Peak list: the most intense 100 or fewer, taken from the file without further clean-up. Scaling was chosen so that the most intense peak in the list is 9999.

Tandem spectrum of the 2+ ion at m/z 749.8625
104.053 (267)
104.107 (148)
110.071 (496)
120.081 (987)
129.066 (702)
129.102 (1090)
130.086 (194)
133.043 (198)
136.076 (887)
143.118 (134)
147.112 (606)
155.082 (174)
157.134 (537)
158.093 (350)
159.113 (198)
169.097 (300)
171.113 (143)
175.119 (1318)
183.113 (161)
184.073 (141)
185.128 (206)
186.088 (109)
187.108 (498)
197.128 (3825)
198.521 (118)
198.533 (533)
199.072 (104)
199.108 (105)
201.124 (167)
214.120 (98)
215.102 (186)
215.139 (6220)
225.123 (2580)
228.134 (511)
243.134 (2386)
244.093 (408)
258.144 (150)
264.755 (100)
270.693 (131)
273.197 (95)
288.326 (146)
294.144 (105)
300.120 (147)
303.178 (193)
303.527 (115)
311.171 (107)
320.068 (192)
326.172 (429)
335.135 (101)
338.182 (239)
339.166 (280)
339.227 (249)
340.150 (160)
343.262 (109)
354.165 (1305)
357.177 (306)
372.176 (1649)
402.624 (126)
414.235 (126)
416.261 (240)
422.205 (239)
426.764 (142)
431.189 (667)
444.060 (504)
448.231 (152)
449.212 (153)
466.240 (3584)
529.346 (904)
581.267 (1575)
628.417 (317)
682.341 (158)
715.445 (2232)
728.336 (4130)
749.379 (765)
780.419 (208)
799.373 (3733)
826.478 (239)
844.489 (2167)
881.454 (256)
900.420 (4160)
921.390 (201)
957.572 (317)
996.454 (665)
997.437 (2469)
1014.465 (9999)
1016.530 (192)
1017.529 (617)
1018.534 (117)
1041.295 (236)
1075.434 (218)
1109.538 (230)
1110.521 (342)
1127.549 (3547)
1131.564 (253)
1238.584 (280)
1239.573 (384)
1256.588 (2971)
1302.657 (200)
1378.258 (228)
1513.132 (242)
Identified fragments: imm(F) at 120.081, imm(Y) at 136.076, y1-NH3+ at 158.093, y1+ at 175.119, a2+ at 215.139, b2-H2O+ at 225.123, int(IN) at 228.134, b2+ at 243.134, int(DQ) at 244.093, y2+ at 338.182, int(EIN-H2O) at 339.166, b3-H2O+ at 354.165, int(EIN) at 357.177, b3+ at 372.176, y3-H2O+ at 448.231, y3-NH3+ at 449.212, y3+ at 466.240, y4+ at 581.267, b6-H2O+ at 682.341, y5+ at 728.336, y6+ at 799.373, y7+ at 900.420, y8-H2O+ at 996.454, y8-NH3+ at 997.437, y8+ at 1014.465, y9-H2O+ at 1109.538, y9-NH3+ at 1110.521, y9+ at 1127.549, y10-H2O+ at 1238.584, y10-NH3+ at 1239.573, y10+ at 1256.588
Likeliest peptide: EIEINTAFDQYR (prob. 99%)
Molecular formula: C66H99N17O23; Calculated mass: 1497.7100 Da; Share of listed intensity explained: 69%; Protein match: F-actin-capping protein subunit beta (A0A5K4F8V1); Organism: Schistosoma mansoni; Precursor neutral mass: 1497.710 Da; Stretches of unproven order: E1-I2
Likely interfering peptide: VDPTC(cam)KTEDENLESVLLQR (3+), giving b2+ at 215.102, y2+ at 303.178, y3+ at 416.261, y4+ at 529.346, y5+ at 628.417, y6+ at 715.445, y7+ at 844.489, y8+ at 957.572

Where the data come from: organism=Schistosoma mansoni. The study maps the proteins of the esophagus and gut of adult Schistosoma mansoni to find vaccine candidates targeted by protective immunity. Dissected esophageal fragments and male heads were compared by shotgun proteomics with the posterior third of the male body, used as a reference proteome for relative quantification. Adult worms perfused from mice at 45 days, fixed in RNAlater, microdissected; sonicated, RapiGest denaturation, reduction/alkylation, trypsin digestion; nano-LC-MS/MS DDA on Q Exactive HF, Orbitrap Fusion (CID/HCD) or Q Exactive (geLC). Experimental condition: material: esophageal fragment; time: adult, 45 days after mouse infection. Protease: trypsin.